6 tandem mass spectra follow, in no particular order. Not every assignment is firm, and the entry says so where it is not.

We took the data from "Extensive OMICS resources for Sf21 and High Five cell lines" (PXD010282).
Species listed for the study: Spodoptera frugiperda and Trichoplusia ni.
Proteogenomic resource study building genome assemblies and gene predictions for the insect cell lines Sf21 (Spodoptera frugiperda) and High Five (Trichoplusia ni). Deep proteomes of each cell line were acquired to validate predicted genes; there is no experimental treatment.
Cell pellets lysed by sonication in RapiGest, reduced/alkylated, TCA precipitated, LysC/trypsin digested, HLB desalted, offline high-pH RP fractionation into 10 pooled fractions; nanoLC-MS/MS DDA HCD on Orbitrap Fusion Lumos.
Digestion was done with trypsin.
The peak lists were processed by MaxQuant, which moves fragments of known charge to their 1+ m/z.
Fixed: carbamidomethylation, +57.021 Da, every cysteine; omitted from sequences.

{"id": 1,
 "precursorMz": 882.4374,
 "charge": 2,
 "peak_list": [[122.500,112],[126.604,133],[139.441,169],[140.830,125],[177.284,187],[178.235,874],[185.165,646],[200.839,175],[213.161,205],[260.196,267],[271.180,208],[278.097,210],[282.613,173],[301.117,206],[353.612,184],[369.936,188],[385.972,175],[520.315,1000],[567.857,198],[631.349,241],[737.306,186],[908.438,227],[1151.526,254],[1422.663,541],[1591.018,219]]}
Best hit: VLQGDVNECVEPYIK picked at isotope +1
Chance of being right: 90%
PTMs: only the fixed ones | Formula: C77H123N19O26S | Backbone bonds with an ion: 6 of 14 | Stretches of unproven order: V1-L2, G4-V6, N7-E8, C9-E11, P12-Y13, I14-K15
Annotation:
260.196 y2 +IK
520.315 y4 +PY
908.438 y7 +CVE
1151.526 y9 +NE
1422.663 y12 +GDV
213.161 b2 +VL
631.349 y5-H2O
185.165 a2

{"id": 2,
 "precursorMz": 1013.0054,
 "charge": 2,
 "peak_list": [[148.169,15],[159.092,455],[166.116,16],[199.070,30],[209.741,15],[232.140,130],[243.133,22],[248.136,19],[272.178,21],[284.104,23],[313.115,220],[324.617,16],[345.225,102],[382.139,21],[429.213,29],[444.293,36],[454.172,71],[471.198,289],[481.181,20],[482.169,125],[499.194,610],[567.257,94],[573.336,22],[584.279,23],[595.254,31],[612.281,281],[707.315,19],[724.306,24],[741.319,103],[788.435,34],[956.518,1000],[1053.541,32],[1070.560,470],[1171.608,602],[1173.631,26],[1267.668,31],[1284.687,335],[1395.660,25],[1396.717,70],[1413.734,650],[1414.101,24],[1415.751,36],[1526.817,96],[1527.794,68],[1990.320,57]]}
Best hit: TN[Ammonia-loss]NWIELTNPATNEVIGR
Chance of being right: 55%
Other candidates: TNN[Ammonia-loss]WIELTNPATNEVIGR [15%]
The fragments leave the site open.
Annotation (first sequence):
232.140 y2 +GR
345.225 y3 +I
444.293 y4 +V
573.336 y5 +E
956.518 y9
1070.560 y10 +N
1171.608 y11 +T
1284.687 y12 +L
1413.734 y13 +E
1526.817 y14 +I
199.070 b2 +TN[Ammonia-loss]
313.115 b3 +N
499.194 b4 +W
612.281 b5 +I
741.319 b6 +E
1053.541 y10-NH3
1267.668 y12-NH3
1396.717 y13-NH3
481.181 b4-H2O
482.169 b4-NH3
595.254 b5-NH3
471.198 a4
584.279 a5
243.133 int IE
429.213 int WIE
159.092 imm. W

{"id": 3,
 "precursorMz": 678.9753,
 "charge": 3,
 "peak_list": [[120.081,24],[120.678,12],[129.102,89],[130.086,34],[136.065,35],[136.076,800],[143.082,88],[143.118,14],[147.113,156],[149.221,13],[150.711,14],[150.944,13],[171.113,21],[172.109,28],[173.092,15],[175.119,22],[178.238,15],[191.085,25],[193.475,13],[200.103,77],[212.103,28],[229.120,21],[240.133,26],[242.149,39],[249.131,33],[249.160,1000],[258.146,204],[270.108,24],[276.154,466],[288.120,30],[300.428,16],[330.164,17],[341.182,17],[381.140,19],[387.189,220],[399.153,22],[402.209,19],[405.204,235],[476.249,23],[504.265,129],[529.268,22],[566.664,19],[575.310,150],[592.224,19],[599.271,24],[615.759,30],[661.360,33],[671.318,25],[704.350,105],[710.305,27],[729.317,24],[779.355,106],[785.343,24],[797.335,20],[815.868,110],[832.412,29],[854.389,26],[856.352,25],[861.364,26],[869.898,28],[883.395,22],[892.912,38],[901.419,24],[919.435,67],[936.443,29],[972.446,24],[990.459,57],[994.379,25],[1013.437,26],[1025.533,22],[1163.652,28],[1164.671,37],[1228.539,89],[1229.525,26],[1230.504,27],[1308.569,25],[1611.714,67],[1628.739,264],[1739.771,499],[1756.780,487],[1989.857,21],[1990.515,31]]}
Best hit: YIQATDLSEASQEAVEEK with an aluminium ion in place of three protons (+23.958 Da); the site is not settled
Chance of being right: 90%
Annotation:
147.113 y1 +K
276.154 y2 +E
405.204 y3 +E
504.265 y4 +V
575.310 y5 +A
704.350 y6 +E
832.412 y7 +Q
919.435 y8 +S
990.459 y9 +A
1230.504 y11 +SE[Cation:Al]
615.759 y11 2+
815.868 y15 2+
936.443 y17 2+ +IQ
476.249 b4
129.102 y1-H2O
130.086 y1-NH3
258.146 y2-H2O
387.189 y3-H2O
901.419 y8-H2O
972.446 y9-H2O
249.160 a2
143.118 int AV-CO
171.113 int AV
172.109 int QA-CO
173.092 int AT
200.103 int QA
229.120 int DL
242.149 int IQ
270.108 int ATD-H2O
288.120 int ATD
136.076 imm. Y

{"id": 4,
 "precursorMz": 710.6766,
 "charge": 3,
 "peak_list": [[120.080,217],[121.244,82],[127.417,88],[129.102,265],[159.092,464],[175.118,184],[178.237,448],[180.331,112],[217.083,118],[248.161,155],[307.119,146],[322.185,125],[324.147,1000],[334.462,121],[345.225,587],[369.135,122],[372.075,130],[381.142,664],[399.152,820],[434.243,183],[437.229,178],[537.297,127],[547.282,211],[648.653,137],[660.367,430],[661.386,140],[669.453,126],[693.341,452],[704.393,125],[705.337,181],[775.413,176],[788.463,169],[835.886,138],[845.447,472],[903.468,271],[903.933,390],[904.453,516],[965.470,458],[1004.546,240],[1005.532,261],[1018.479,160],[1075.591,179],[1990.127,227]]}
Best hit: WHLNEDQMATDKLSDGIR picked at isotope +1
Chance of being right: 90%
Other candidates: WHLN[Deamidated]EDQMATDKLSDGIR [5%]
A deamidated peptide is hard to tell from a heavier isotope of the unmodified one.
PTMs: none | Formula: C90H141N27O31S | Backbone bonds with an ion: 9 of 17 | Stretches of unproven order: W1-H2, N4-M8, T10-D11, S14-D15, G16-I17
Annotation (first sequence):
175.118 y1 +R
345.225 y3 +GI
547.282 y5 +SD
660.367 y6 +L
788.463 y7 +K
1004.546 y9 +TD
1075.591 y10 +A
324.147 b2 +WH
437.229 b3 +L
159.092 imm. W

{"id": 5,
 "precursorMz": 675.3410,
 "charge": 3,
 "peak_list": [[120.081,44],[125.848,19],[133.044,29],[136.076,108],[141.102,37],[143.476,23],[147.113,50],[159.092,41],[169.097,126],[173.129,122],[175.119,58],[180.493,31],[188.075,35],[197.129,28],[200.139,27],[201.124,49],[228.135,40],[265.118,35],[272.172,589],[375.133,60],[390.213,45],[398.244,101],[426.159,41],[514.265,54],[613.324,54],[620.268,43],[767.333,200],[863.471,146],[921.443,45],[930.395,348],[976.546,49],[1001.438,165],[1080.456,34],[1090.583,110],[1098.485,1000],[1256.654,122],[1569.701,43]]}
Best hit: TVQNAVITVPAYFN[Deamidated]DSQR
Chance of being right: 95%
PTMs: deamidation on N14 | Formula: C89H138N24O30 | Backbone bonds with an ion: 10 of 17 | Stretches of unproven order: T1-V2, Q3-A5, I7-V9, N14-D15, S16-Q17
Annotation:
175.119 y1 +R
390.213 y3 +SQ
620.268 y5 +N[Deamidated]D
767.333 y6 +F
930.395 y7 +Y
1001.438 y8 +A
1098.485 y9 +P
201.124 b2 +TV
514.265 b5 +QNA
613.324 b6 +V
1080.456 y9-H2O
173.129 a2
141.102 int PA-CO
169.097 int PA
197.129 int VP
200.139 int VQ-CO
228.135 int VQ
120.081 imm. F
136.076 imm. Y

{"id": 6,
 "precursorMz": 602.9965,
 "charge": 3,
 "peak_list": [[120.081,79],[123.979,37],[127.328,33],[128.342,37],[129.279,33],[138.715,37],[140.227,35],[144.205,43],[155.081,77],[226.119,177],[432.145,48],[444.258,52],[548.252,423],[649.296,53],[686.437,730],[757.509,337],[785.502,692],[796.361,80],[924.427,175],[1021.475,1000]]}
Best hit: RVVLFAVPGAFTPGCSK picked at isotope +1
Chance of being right: 90%
PTMs: only the fixed ones | Formula: C83H132N22O21S | Backbone bonds with an ion: 6 of 16 | Stretches of unproven order: R1-A6, G9-A10, P13-K17
Annotation:
548.252 y5
649.296 y6 +T
796.361 y7 +F
924.427 y9 +GA
1021.475 y10 +P
686.437 b6
785.502 b7 +V
120.081 b2-NH3 2+
757.509 a7
155.081 int PG
226.119 int PGA